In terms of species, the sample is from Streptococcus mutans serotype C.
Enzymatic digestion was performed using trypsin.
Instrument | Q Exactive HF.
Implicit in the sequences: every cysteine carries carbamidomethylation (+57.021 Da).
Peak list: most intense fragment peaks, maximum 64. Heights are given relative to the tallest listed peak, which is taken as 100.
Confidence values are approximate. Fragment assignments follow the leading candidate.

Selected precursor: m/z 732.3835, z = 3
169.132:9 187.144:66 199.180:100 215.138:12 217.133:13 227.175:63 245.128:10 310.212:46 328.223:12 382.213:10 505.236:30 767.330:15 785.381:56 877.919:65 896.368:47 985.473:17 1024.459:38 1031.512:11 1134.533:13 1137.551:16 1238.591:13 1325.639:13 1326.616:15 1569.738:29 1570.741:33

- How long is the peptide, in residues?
  Its length is 20 residues.

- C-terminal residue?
  Arginine (R).

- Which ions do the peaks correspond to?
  [(505.24, "y4"), (767.33, "y6"), (896.37, "y7"), (1024.46, "y8"), (1137.55, "y9"), (1238.59, "y10"), (1325.64, "y11"), (1569.74, "y13"), (785.38, "y13++"), (877.92, "y16++"), (227.18, "b2"), (328.22, "b3"), (245.13, "y2-NH3"), (310.21, "b3-H2O"), (199.18, "a2"), (187.14, "int(IT-CO)"), (215.14, "int(IT)"), (1570.74, "y13 M+1")]

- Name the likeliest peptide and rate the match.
  LITIGGAPFSTLKEFDENSR
P(correct): 99%
Competing matches: -

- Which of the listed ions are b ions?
  b2 and b3.

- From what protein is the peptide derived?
  DNA protection during starvation protein (dps, Q9KWH3), residues 83 to 102 (not unique: other genes encoding it, 1).

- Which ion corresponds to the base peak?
  Ion a2 is the peak at m/z 199.180: the first 2 residues (LI), charge 1+, minus CO.